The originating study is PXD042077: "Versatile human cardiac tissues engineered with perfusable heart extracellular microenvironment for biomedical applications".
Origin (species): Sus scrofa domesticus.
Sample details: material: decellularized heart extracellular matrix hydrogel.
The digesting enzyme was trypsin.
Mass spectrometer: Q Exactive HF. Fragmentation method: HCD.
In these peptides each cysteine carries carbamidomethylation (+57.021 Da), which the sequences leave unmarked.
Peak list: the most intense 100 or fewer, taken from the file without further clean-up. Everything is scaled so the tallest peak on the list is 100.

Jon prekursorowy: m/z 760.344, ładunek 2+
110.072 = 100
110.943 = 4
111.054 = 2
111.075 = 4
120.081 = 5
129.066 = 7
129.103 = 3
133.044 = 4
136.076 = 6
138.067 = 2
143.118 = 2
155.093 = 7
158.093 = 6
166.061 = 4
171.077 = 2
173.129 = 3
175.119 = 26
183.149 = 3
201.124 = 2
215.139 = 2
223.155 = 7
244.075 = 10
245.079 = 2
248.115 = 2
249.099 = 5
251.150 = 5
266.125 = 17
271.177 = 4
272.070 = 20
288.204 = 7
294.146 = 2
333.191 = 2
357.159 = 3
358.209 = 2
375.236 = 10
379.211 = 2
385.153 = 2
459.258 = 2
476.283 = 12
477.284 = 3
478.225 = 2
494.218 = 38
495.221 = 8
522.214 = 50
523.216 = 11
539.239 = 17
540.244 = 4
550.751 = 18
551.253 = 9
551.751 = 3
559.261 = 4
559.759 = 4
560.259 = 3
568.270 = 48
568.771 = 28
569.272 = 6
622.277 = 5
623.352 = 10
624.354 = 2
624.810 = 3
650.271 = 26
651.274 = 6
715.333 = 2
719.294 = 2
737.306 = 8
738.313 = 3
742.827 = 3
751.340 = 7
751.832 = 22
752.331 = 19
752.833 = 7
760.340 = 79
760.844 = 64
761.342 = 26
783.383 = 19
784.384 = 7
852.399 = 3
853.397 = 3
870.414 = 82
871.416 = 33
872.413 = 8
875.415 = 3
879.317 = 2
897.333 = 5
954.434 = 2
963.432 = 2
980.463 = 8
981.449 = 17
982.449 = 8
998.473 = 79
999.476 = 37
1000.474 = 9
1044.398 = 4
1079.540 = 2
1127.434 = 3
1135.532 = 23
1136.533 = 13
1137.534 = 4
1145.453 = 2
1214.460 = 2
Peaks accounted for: 175.119: y1; 288.204: y2; 375.236: y3; 476.283: y4; 623.352: y5; 783.383: y6; 870.414: y7; 998.473: y8; 1135.532: y9; 568.270: y9++; 624.810: y10++; 272.070: b2; 385.153: b3; 522.214: b4; 650.271: b5; 737.306: b6; 897.333: b7; 1044.398: b8; 1145.453: b9; 158.093: y1-NH3; 271.177: y2-NH3; 358.209: y3-NH3; 459.258: y4-NH3; 852.399: y7-H2O; 980.463: y8-H2O; 981.449: y8-NH3; 559.261: y9-H2O++; 719.294: b6-H2O; 879.317: b7-H2O; 1127.434: b9-H2O; 244.075: a2; 357.159: a3; 494.218: a4; 622.277: a5; 751.340: prec-H2O++; 751.832: prec-NH3++; 760.340: prec++; 173.129: int SL-CO; 201.124: int SL; 223.155: int IH-CO; 251.150: int IH; 266.125: int HQ; 379.211: int IHQ; 539.239: int CIHQ; 110.072: imm H; 120.081: imm F; 133.044: imm C(cam); 111.075: imm H iso1; 245.079: a2 iso1; 477.284: y4 iso1; 495.221: a4 iso1; 523.216: b4 iso1; 540.244: int CIHQ iso1; 559.759: y9-H2O++ iso1; 560.259: y9-H2O++ iso2; 568.771: y9++ iso1; 569.272: y9++ iso2; 624.354: y5 iso1; 651.274: b5 iso1; 738.313: b6 iso1; 752.331: prec-NH3++ iso1; 752.833: prec-NH3++ iso2; 760.844: prec++ iso1; 761.342: prec++ iso2; 784.384: y6 iso1; 853.397: y7-H2O iso1; 871.416: y7 iso1; 872.413: y7 iso2; 982.449: y8-NH3 iso1; 999.476: y8 iso1; 1000.474: y8 iso2; 1136.533: y9 iso1; 1137.534: y9 iso2
Leading candidate: [Gln->pyro-Glu]-QCIHQSCFTSLR
Estimated probability: 99%
Cleavages seen: 10 of 11; Measured neutral mass: 1518.673 Da